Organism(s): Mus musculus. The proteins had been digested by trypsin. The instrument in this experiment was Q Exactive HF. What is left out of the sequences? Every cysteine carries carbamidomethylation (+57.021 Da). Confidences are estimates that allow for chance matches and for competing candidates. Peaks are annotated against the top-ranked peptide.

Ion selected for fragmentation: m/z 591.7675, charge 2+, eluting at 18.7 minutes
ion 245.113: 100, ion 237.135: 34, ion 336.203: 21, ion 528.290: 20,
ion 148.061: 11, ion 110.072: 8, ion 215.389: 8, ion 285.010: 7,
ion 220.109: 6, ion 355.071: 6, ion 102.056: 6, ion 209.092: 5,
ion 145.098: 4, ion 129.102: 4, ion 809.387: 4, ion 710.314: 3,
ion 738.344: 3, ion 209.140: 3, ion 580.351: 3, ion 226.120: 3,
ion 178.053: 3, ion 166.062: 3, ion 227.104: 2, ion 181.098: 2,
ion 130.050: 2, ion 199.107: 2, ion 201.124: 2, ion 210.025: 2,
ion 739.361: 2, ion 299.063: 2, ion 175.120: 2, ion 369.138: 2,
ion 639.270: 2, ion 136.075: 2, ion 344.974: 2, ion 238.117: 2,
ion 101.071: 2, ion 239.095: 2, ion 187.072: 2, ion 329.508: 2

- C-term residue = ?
  E = glutamate.

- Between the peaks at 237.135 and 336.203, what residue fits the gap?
  The observed gap, 99.068, agrees with the residue mass of valine (V), 99.068.

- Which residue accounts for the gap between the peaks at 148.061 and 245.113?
  The distance between the peaks is 97.052, which fits the residue mass of proline (P), 97.053.

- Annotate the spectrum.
  y2 at 245.11 | b2 at 237.14 | b3 at 336.20 | y1 at 148.06 | imm. H at 110.07 | imm. E at 102.06 | b8 at 809.39 | b7 at 738.34 | a2 at 209.14 | y2-18 at 227.10 | y1-18 at 130.05 | int(EG) at 187.07

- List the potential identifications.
  VHVSEEGAEPE (0.99)

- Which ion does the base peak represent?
  The ion at m/z 245.113 is y2, corresponding to the last 2 residues (PE), charge 1+.

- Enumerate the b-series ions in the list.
  b2, b3, b7 and b8.

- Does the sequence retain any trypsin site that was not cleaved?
  The peptide contains none.

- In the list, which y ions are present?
  y1 and y2.